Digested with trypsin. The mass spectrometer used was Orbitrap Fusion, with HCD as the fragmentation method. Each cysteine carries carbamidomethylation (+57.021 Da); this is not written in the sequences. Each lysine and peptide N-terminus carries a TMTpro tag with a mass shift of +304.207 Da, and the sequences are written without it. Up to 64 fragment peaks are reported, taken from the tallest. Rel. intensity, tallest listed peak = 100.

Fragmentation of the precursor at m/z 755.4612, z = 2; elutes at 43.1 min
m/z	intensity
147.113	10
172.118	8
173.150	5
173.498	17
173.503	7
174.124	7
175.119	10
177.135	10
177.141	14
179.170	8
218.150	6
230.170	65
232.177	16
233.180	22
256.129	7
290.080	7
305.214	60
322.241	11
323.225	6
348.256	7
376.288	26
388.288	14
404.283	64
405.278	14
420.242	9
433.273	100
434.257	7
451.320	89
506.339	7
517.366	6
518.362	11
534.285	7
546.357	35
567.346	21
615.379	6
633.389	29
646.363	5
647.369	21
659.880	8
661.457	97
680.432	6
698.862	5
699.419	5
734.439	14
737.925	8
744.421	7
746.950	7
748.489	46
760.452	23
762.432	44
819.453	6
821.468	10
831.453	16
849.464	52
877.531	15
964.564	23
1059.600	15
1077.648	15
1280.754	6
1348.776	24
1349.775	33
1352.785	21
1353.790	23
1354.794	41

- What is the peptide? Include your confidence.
  QLSESPLK (0.99)

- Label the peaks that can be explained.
    433.27 b1
  661.46 y3
  451.32 y1
  305.21 whole tag
  849.46 b5
  748.49 y4
  762.43 b4
  546.36 b2
  633.39 b3
  964.56 y6
  831.45 b5-H2O
  1077.65 y7
  1059.60 b7
  877.53 y5
  405.28 a1
  734.44 a4
  518.36 a2
  821.47 a5
  744.42 b4-H2O
  746.95 parent-NH3^2+
  615.38 b3-H2O

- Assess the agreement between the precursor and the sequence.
  The m/z should be 755.4602 in theory, so the error is +1.3 ppm.

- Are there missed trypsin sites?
  There are none.